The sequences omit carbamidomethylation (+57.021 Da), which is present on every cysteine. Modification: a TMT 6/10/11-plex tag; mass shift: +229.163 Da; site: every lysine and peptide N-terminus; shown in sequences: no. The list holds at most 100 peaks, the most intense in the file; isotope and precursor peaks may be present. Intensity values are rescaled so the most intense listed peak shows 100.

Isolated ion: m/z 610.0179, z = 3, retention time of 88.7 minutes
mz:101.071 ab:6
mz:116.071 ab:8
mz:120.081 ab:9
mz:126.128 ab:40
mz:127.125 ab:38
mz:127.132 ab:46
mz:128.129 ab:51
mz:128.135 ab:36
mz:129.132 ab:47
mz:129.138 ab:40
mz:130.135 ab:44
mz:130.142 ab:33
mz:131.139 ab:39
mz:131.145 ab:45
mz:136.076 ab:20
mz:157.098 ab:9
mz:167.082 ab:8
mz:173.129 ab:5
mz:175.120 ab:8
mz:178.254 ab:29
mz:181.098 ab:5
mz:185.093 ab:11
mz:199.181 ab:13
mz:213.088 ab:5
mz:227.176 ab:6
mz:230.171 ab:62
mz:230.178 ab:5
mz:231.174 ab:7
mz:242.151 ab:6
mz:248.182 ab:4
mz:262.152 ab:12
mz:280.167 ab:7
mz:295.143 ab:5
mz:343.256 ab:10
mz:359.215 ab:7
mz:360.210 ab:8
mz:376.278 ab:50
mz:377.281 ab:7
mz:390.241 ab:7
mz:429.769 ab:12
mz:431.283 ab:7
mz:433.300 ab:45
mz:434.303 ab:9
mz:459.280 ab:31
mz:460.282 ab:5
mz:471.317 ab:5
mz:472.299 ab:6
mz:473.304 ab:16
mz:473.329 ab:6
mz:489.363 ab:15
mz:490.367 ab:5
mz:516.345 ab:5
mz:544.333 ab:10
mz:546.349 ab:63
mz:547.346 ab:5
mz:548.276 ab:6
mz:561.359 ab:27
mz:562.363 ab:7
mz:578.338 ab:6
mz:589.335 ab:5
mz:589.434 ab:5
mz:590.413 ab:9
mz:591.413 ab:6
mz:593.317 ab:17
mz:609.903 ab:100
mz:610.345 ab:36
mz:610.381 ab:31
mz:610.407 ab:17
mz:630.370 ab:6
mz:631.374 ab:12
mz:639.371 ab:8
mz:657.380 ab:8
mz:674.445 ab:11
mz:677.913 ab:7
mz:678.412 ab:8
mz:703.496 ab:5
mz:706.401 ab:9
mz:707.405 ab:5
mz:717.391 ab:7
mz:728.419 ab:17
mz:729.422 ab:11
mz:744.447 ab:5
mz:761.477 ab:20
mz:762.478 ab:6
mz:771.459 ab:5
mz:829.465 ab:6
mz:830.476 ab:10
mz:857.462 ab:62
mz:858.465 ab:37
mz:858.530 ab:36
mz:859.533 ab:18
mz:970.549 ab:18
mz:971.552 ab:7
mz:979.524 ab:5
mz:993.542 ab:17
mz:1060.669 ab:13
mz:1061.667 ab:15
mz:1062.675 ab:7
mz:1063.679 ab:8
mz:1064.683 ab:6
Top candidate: EYAISQGM[+15.9949]ITLK (probable, 90%)
Monoisotopic mass: 1827.0218 Da
Error: +5.5 ppm
Explained intensity: 40%
Bond coverage: 7 of 11
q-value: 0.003
Order not shown by the fragments: Y2-A3, S5-M8
Matched peaks: 230.17 -> tag ion, 128.13 -> reporter, 376.28 -> y1, 129.13 -> reporter, 127.13 -> reporter, 131.15 -> reporter, 130.14 -> reporter, 129.14 -> reporter, 126.13 -> reporter, 131.14 -> reporter, 127.13 -> reporter, 128.14 -> reporter, 130.14 -> reporter, 136.08 -> Y immonium, 593.32 -> b3, 489.36 -> y2, 590.41 -> y3, 706.40 -> b4, 231.17 -> tag ion 13C, 359.22 -> b1, 377.28 -> y1 13C, 591.41 -> y3 13C, 101.07 -> Q immonium, 703.50 -> y4, 490.37 -> y2 13C, 707.41 -> b4 13C

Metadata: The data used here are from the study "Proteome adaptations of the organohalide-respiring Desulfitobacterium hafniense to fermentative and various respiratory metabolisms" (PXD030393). The sample derives from Desulfitobacterium hafniense DCB-2. The peptides come from proteins digested with trypsin. Data were collected with HCD fragmentation on Orbitrap Fusion Lumos.